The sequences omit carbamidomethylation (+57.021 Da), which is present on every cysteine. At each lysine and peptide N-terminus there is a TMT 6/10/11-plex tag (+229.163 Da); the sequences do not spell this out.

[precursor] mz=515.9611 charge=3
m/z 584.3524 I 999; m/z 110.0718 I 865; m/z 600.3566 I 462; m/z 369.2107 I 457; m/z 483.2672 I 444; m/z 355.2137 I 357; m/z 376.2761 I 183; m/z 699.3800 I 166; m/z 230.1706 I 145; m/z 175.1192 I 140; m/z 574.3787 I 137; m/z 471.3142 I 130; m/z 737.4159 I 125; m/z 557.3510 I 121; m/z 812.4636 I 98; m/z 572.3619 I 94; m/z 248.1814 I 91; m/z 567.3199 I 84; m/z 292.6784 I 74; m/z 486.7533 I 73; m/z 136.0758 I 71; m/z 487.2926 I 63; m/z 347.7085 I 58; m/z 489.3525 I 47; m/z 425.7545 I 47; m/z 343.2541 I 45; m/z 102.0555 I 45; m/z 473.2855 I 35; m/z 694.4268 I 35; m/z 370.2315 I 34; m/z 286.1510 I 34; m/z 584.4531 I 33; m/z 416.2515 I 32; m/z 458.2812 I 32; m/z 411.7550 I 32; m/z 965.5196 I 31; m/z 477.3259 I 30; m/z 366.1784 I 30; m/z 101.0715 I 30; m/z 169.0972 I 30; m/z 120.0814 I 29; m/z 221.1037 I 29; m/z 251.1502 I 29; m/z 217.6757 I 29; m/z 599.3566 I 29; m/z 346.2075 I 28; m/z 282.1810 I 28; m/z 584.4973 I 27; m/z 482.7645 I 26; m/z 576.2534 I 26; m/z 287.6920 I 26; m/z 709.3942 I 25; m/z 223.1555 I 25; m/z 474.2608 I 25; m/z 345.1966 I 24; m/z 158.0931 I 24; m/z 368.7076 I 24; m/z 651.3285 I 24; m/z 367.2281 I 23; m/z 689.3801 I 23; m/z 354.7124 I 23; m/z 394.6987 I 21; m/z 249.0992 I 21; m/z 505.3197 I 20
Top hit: DIVHYDPTK
Confidence: secure
Formula: C65[13C]8H114N14[15N]2O20; Monoisotopic mass: 1544.8604 Da; Precursor mass error: +0.7 ppm; Matched intensity: 27%; Protein match: Nucleolar protein 8 (Nol8, A0A1W2Q629); Observed mass: 1544.861 Da; Order taken from the database: Y5-D6
Peak assignments: 110.0718 [imm H], 376.2761 [y1], 230.1706 [whole tag], 574.3787 [y3], 557.3510 [b3], 486.7533 [b6^2], 136.0758 [imm Y], 347.7085 [b4^2], 458.2812 [b2], 477.3259 [y2], 287.6920 [y3^2], 345.1966 [b1]

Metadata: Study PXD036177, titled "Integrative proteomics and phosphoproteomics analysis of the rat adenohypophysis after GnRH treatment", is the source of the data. The material is from Rattus norvegicus. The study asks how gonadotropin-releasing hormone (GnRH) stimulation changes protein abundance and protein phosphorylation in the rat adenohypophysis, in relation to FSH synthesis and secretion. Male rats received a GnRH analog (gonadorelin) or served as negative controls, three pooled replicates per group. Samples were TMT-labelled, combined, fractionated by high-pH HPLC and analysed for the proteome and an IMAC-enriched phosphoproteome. Protease: trypsin. Fragmentation was carried out by HCD, with Q Exactive HF as the instrument.